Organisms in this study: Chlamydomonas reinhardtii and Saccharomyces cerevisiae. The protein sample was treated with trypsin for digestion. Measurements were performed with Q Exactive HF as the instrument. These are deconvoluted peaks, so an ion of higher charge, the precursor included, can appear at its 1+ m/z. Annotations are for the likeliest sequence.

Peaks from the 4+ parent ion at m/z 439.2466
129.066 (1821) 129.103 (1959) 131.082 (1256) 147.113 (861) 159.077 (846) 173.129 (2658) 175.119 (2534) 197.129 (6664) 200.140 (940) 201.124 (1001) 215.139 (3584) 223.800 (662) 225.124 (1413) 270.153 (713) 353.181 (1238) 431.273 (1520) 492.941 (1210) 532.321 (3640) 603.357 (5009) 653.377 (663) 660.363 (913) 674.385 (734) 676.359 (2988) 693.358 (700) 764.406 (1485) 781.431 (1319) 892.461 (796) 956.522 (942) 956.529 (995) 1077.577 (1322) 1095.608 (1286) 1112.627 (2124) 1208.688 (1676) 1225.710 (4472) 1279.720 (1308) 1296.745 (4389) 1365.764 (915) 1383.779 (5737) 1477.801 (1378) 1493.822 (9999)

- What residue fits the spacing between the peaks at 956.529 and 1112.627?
  With a residue mass of 156.101, arginine (R) matches the gap of 156.098.

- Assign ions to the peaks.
  y1 +R 175.12
y3 +QK 431.27
y4 +T 532.32
y5 +A 603.36
y9 956.53
y10 +R 1112.63
y11 +I 1225.71
y12 +A 1296.75
y13 +S 1383.78
y10-NH3 1095.61
y11-NH3 1208.69
y12-NH3 1279.72
y13-H2O 1365.76
y14-H2O 1493.82
b2-H2O 225.12
b3-H2O 353.18
a2 215.14
AG internal 129.07
SA-CO internal 131.08
SA internal 159.08

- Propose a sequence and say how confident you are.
  EIQSAIRPAGQATQKR
P(correct): 99%

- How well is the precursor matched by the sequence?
  Expected m/z 439.2471; deviation -1.2 ppm.

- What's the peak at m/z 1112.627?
  The signal at m/z 1112.627 corresponds to y10, namely the last 10 residues (RPAGQATQKR), charge 1+.

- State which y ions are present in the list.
  y1, y3, y4, y5, y9, y10, y11, y12 and y13.